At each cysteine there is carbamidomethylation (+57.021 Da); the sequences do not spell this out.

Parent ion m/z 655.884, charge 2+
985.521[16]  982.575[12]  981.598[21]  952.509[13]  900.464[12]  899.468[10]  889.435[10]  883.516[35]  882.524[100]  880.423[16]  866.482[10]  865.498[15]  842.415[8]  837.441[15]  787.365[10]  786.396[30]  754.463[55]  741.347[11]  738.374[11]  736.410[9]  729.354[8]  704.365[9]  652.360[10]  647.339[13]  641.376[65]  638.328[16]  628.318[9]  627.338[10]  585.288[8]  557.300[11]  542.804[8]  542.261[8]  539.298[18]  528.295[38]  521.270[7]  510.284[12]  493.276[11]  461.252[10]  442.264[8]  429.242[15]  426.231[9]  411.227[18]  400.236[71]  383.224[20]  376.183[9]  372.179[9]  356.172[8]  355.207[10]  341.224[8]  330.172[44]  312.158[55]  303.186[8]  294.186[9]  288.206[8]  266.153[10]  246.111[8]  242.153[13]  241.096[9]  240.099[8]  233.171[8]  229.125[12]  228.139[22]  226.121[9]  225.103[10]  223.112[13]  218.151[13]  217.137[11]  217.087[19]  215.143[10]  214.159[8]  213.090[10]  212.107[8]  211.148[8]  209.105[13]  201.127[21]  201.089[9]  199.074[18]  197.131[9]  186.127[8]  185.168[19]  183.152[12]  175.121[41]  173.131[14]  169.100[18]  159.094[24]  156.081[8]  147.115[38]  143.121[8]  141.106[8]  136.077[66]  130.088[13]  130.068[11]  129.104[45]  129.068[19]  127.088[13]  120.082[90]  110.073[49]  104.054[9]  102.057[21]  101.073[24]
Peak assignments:
882.524  y7
400.236  y3
641.376  y5
312.158  b3-H2O
754.463  y6
330.172  b3
175.121  y1
528.295  y4
101.073  imm. Q
981.598  y8
102.057  a1
217.087  b2
199.074  b2-H2O
411.227  b4-H2O
539.298  b5-H2O
429.242  b4
865.498  y7-NH3
510.284  y4-H2O
557.300  b5
303.186  y2
341.224  int LVQ
Possible identities:
1. ESLVQILQPQR (confident, 99%)
Chemical formula: C57H99N17O18; Intensity explained: 37%; Source protein: Signal recognition particle receptor subunit alpha (SRPRA, P08240); Position in protein: 391-401; Observed mass: 1309.753 Da; Cleavage: one end was not made by the enzyme

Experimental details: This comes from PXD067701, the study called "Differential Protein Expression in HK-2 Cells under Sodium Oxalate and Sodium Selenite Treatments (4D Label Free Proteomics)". Origin (species): Homo sapiens. Sample details: strain: HK-2; material: cells; treatment: sodium oxalate. Digestion: trypsin. For these measurements the instrument was Q Exactive and fragmentation was done by HCD.